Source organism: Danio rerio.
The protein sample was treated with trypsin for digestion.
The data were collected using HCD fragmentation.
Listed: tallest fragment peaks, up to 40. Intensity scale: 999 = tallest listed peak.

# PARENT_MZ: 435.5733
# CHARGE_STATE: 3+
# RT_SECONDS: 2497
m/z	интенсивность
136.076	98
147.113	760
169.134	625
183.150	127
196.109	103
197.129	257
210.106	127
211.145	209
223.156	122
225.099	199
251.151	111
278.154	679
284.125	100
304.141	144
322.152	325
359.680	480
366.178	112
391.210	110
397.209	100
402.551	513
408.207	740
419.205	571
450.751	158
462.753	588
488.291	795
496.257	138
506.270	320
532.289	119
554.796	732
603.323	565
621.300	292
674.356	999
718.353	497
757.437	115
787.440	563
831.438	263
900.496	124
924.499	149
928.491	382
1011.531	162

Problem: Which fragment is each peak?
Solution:
- y1 +K, 147.113
- y2 +M, 278.154
- y4 +PL, 488.291
- y6 +GE, 674.356
- y7 +I, 787.440
- y8 +H, 924.499
- y8^2, 462.753
- y9 +S, 1011.531
- y9^2, 506.270
- y10^2 +P, 554.796
- y11^2 +P, 603.323
- y11^3, 402.551
- b2 +VP, 197.129
- a2, 169.134
- internal PL-28, 183.150
- internal PL, 211.145
- internal HI-28, 223.156
- internal SH, 225.099
- internal HI, 251.151
- internal GEP, 284.125
- internal PSH-18, 304.141
- internal PSH, 322.152
- internal IGEP, 397.209
- internal PPSH, 419.205
- internal PPSHI, 532.289
- internal PSHIGE, 621.300

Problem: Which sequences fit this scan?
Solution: VPPSHIGEPLMK
Confidence in the match: confident